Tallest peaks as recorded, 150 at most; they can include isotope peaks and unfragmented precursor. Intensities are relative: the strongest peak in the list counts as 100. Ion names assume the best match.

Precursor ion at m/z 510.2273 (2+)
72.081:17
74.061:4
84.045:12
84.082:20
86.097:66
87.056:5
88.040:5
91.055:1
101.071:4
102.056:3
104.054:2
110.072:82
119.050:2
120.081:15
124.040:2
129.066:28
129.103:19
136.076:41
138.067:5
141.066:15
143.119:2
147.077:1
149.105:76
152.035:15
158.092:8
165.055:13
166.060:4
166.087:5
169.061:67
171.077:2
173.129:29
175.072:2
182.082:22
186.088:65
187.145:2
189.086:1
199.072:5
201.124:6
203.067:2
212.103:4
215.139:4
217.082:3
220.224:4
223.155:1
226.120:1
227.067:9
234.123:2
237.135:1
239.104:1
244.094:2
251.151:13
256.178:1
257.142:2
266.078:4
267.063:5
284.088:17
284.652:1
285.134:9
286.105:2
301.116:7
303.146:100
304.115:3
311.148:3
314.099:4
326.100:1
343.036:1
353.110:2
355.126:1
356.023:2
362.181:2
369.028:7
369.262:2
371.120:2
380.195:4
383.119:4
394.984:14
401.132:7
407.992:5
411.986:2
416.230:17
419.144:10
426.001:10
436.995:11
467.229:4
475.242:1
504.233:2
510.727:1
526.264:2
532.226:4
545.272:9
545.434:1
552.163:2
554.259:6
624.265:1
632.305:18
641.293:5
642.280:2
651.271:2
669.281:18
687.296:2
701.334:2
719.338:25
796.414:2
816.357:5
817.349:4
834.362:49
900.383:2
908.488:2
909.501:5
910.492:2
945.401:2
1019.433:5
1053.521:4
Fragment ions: 166.09 is y1 +F | 303.15 is y2 +H | 416.23 is y3 +I | 545.27 is y4 +E | 632.31 is y5 +S | 719.34 is y6 +S | 834.36 is y7 +D | 186.09 is b2 +GQ | 301.12 is b3 +D | 285.13 is y2-H2O | 701.33 is y6-H2O | 816.36 is y7-H2O | 945.40 is y8-NH3 | 169.06 is b2-NH3 | 284.09 is b3-NH3 | 371.12 is b4-NH3 | 158.09 is a2 | 147.08 is int SS-CO | 175.07 is int SS | 189.09 is int SE-CO | 199.07 is int SE-H2O | 203.07 is int DS | 217.08 is int SE | 223.16 is int IH-CO | 244.09 is int QD | 251.15 is int IH | 286.11 is int SSE-H2O | 304.12 is int SSE | 362.18 is int EIH-H2O | 380.20 is int EIH | 419.14 is int DSSE | 467.23 is int SEIH | 84.05 is E-H2O immonium | 86.10 is L/I immonium | 88.04 is D immonium | 101.07 is Q immonium | 102.06 is E immonium | 110.07 is H immonium | 120.08 is F immonium
Peptide candidates:
#1 GQDSSEIHF	0.99
Formula: C43H62N12O17
Calculated monoisotopic mass: 1018.4356 Da
Precursor mass error: +4.4 ppm
Bonds covered: 7 of 8
Observed mass: 1018.440 Da
Order taken from the database: G1-Q2

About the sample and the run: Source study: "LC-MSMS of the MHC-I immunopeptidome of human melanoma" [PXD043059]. Species sampled: Homo sapiens. Enzyme field: none; sample not digested. Instrument used: orbitrap.